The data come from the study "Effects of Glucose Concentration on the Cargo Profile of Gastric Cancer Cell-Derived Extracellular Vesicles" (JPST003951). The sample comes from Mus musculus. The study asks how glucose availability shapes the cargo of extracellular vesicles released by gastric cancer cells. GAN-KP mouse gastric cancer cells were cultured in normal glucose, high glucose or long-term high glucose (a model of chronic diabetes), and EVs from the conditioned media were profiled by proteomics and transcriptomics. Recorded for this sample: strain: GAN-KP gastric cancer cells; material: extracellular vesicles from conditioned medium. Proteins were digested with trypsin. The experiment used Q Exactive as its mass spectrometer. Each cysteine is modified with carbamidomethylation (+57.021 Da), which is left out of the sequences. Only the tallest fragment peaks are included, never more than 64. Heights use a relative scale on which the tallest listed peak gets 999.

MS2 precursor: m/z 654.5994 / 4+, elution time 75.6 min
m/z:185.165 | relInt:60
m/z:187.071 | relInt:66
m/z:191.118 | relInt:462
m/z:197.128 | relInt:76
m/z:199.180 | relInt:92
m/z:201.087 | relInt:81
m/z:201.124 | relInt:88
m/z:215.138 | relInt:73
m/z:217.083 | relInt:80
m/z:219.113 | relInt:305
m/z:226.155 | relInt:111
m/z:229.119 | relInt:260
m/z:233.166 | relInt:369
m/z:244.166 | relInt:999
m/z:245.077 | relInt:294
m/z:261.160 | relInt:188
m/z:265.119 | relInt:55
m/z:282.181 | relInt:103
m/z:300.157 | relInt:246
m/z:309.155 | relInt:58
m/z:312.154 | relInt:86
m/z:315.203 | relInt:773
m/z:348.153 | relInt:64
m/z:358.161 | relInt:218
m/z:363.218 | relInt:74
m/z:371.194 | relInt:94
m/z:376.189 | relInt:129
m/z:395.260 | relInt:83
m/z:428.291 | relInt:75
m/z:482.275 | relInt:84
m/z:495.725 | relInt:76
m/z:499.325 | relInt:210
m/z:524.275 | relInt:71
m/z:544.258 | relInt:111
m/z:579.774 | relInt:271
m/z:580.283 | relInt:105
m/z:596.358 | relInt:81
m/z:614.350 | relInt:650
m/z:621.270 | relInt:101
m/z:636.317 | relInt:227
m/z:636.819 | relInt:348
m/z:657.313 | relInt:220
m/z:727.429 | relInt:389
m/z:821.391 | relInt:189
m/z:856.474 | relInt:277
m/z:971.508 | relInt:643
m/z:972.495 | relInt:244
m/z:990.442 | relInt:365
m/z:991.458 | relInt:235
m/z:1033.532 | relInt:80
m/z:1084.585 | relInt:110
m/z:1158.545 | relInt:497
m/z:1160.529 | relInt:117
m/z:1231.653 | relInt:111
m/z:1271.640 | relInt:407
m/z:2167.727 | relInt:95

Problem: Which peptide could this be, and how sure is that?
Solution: {"AFEEAEKNAPAIIFIDELDAIAPK": "99%"}

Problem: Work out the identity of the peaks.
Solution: y2 (244.166) | y3 (315.203) | y4 (428.291) | y5 (499.325) | y6 (614.350) | y7 (727.429) | y8 (856.474) | y9 (971.508) | y10 (1084.585) | y11 (1231.653) | b2 (219.113) | b3 (348.153) | b9 (990.442) | b9^2+ (495.725) | b10^2+ (544.258) | b11 (1158.545) | b11^2+ (579.774) | b12 (1271.640) | b12^2+ (636.317) | y2-H2O (226.155) | a2 (191.118) | internal-DA (187.071) | internal-EA (201.087) | internal-ID-CO (201.124) | internal-DE-CO (217.083) | internal-ID (229.119) | internal-IF-CO (233.166) | internal-DE (245.077) | internal-IF (261.160) | internal-PAI (282.181) | internal-LDA (300.157) | internal-IDE (358.161) | internal-DAIA (371.194) | internal-FID (376.189) | b12^2+ 13C (636.819)

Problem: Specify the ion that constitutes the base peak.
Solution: The peak at m/z 244.166 is assigned to y2, which represents the last 2 residues (PK), charge 1+.

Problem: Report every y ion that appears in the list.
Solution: y2, y3, y4, y5, y6, y7, y8, y9, y10 and y11.